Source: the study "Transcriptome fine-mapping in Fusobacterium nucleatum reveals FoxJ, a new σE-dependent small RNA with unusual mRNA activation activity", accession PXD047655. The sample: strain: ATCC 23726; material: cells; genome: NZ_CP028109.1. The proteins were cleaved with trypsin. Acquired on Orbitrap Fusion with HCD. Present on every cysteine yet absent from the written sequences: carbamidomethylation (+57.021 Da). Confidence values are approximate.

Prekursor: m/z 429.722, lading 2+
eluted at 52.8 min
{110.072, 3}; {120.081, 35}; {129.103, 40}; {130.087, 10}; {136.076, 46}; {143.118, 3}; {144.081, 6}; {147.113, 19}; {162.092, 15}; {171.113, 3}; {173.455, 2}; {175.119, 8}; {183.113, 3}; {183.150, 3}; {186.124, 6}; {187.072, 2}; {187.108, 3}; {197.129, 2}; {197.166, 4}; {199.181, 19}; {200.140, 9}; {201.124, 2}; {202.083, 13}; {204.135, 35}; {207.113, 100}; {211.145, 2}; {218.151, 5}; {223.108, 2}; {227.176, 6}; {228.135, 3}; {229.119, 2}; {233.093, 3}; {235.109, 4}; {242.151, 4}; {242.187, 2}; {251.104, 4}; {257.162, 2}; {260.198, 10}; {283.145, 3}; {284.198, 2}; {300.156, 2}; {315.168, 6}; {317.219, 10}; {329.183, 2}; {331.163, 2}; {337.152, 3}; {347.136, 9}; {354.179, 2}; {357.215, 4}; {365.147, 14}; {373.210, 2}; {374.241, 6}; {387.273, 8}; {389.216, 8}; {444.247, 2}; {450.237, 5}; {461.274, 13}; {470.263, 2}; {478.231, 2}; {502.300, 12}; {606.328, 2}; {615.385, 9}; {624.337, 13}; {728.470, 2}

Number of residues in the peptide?
7 residues.

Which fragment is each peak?
y1 +K (147.11), y2 +I (260.20), y3 +N (374.24), y4 +S (461.27), y5 +Y (624.34), b2 +SF (235.11), y1-H2O (129.10), y1-NH3 (130.09), y2-H2O (242.19), y3-NH3 (357.22), y4-NH3 (444.25), y5-H2O (606.33), a2 (207.11), int. NI-CO (200.14), int. SN (202.08), int. YS-CO (223.11), int. NI (228.14), int. YS-H2O (233.09), int. YS (251.10), int. SNI (315.17), int. YSN-H2O (347.14), int. YSN (365.15), int. YSNI (478.23), Imm-F (120.08), Imm-Y (136.08)

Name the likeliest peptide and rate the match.
SFYSNIK
Chance of being right: 99%
Further peaks fit a co-eluting peptide: AGILLGQGK (2+, m/z 428.77): y2 (204.14), b3 (242.15), y4 (389.22), y5 (502.30), y6 (615.39), y7 (728.47)